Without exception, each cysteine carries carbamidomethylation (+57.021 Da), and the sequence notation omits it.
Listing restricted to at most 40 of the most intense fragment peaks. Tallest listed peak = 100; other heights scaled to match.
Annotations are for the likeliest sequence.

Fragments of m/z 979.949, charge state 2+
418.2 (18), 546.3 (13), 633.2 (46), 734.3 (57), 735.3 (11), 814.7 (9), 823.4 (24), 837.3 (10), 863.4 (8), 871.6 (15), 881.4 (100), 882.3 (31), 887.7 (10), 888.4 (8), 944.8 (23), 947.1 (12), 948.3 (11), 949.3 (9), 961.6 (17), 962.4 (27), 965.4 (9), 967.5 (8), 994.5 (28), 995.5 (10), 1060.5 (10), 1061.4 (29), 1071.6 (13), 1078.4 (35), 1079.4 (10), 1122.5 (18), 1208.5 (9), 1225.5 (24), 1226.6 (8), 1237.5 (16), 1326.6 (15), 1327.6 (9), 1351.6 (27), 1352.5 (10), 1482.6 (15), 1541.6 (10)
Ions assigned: 418.2: y4; 546.3: y5; 633.2: y6; 734.3: y7; 735.3: y7 isotope; 823.4: y14^2+; 837.3: b7; 863.4: y8-H2O; 881.4: y8; 882.3: y8 isotope; 965.4: b8; 994.5: y9; 995.5: y9 isotope; 1060.5: b9-H2O; 1061.4: b9-NH3; 1078.4: b9; 1079.4: b9 isotope; 1122.5: y10; 1208.5: b10-NH3; 1225.5: b10; 1226.6: b10 isotope; 1237.5: y11; 1326.6: b11; 1327.6: b11 isotope; 1351.6: y12; 1352.5: y12 isotope; 1482.6: y13; 1541.6: b13
Matches:
#1 ALEYMNDQIFTSQN[Deamidated]GAR	highly likely
Monoisotopic mass: 1957.8840 Da | Bond coverage: 11 of 16 | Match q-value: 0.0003

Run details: Sample: Magallana gigas. Recorded for this sample: material: gill mitochondria; extract: phosphoprotein-enriched mitochondrial proteins. The sample was digested using trypsin. Fragment m/z values are accurate only to about 0.5.